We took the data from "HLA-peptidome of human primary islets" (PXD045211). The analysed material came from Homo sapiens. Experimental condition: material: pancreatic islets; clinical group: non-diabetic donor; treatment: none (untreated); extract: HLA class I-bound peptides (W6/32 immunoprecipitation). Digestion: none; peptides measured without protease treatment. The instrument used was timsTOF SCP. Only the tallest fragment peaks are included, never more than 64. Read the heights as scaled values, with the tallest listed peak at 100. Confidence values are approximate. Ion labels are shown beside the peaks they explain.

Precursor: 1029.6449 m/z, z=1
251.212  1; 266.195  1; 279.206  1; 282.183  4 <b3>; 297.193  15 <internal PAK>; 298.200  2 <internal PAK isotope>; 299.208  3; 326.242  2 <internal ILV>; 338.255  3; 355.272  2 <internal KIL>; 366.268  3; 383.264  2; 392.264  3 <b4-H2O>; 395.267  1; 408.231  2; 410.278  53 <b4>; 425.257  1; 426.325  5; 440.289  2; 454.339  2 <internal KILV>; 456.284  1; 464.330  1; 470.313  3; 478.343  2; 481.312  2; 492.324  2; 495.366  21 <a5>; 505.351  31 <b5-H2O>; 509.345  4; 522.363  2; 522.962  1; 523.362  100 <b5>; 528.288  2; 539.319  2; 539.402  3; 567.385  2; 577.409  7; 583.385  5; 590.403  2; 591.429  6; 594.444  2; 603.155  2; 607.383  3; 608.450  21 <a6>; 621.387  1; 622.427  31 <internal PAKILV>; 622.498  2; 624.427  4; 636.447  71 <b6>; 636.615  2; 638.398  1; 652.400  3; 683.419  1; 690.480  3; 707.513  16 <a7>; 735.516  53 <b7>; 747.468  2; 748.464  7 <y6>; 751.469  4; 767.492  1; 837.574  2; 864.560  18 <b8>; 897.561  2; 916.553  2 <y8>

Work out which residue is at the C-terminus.
Phenylalanine (F)

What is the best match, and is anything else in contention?
LPAKILVEF - 99%

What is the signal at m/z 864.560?
m/z 864.560 is labelled b8, which refers to the first 8 residues (LPAKILVE), charge 1+.

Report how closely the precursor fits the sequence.
By calculation the m/z is 1029.6343, which means an error of +10.3 ppm.